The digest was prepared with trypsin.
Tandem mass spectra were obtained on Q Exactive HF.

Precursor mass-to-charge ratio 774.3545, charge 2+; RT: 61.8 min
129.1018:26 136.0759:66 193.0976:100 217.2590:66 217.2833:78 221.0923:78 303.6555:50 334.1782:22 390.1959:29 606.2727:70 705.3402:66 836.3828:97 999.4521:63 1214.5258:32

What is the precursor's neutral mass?
Using (m/z − 1.00728) × 2, the mass is 1546.694 Da.

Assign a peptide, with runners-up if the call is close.
GYLSQYMVTDNEK (firm)

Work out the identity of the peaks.
a2: 193.0976
y7: 836.3828
b2: 221.0923
y5: 606.2727
imm. Y: 136.0759
y6: 705.3402
y8: 999.4521
y10: 1214.5258
y3: 390.1959
y1-18: 129.1018
b3: 334.1782

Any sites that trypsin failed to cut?
No missed sites.

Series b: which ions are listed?
b2 and b3.

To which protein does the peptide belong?
Chaperonin GroEL (groEL, Q8CWW6), residues 196 to 208.

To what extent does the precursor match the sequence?
Theoretical m/z 774.3560; mass error -1.9 ppm.